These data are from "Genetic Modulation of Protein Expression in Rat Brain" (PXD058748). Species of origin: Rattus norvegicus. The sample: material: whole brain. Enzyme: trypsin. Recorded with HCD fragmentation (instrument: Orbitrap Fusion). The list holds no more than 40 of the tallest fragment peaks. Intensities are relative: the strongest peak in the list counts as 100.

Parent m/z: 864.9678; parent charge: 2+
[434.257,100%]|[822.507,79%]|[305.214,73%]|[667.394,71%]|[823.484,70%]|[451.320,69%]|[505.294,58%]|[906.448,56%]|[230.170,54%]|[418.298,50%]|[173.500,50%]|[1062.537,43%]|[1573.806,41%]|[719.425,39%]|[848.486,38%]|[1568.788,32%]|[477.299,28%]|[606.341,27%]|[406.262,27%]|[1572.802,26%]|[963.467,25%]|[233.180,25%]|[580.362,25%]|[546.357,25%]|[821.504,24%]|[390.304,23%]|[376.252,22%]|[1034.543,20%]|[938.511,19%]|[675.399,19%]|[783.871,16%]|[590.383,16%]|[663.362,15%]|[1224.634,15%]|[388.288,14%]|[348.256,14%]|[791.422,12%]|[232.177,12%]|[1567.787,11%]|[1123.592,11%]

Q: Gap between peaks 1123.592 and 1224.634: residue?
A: The residue mass of threonine (T) is 101.048, which matches the gap of 101.042.

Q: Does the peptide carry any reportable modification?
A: Yes, as follows: a TMTpro tag on the N-terminus and a TMTpro tag on K11.

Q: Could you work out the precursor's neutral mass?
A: With 1.00728 as the proton mass, (m/z − 1.00728) × 2 = 1727.921 Da.

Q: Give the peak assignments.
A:
| m/z | ion |
|---|---|
| 305.214 | tag ion |
| 406.262 | a1 |
| 434.257 | b1 |
| 451.320 | y1 |
| 477.299 | a2 |
| 505.294 | b2 |
| 580.362 | y2 |
| 606.341 | b3 |
| 663.362 | b4 |
| 667.394 | y3 |
| 791.422 | b5 |
| 823.484 | y5 |
| 906.448 | b6 |
| 938.511 | y6 |
| 963.467 | b7 |
| 1034.543 | a8 |
| 1062.537 | b8 |
| 1123.592 | y8 |
| 1224.634 | y9 |

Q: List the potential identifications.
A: [TMTpro]-EATGQDGVSEK[TMTpro]
Estimated confidence: firm